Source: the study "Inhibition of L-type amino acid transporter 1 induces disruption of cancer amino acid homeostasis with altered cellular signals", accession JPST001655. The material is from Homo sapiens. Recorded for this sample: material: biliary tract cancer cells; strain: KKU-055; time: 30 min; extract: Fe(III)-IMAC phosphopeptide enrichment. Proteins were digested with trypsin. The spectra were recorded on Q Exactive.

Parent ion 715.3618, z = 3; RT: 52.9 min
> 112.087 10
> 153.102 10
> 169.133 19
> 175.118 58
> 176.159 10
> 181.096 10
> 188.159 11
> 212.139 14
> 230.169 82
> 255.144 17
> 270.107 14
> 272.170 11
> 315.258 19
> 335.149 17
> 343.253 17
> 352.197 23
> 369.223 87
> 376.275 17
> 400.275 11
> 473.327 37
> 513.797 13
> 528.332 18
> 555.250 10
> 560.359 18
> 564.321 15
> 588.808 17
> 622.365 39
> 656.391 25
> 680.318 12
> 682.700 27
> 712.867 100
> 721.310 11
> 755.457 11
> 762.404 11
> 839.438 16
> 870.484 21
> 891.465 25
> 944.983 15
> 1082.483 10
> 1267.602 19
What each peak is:
112.09  imm R-NH3
175.12  y1
230.17  cleaved tag
255.14  y2-NH3
270.11  int PGD
272.17  y2
315.26  a1
343.25  b1
352.20  y3-NH3
369.22  y3
400.28  b2
513.80  b7(2+)
528.33  b3
588.81  y11-H3PO4(2+)
622.37  y6-H3PO4
656.39  b4
682.70  parent-H3PO4(3+)
712.87  b11(2+)
755.46  b5
762.40  b12(2+)
839.44  b14-H3PO4(2+)
870.48  b6
891.47  y9-H3PO4
ID: [TMT6plex]-IGQQVDREPGDVAT[Phospho]PPR (confidence 99%)
Chemical formula: C85[13C]4H148N26[15N]O32P
Calculated monoisotopic mass: 2143.0626 Da
Bonds covered: 12 of 16
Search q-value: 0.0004
Observed mass: 2143.064 Da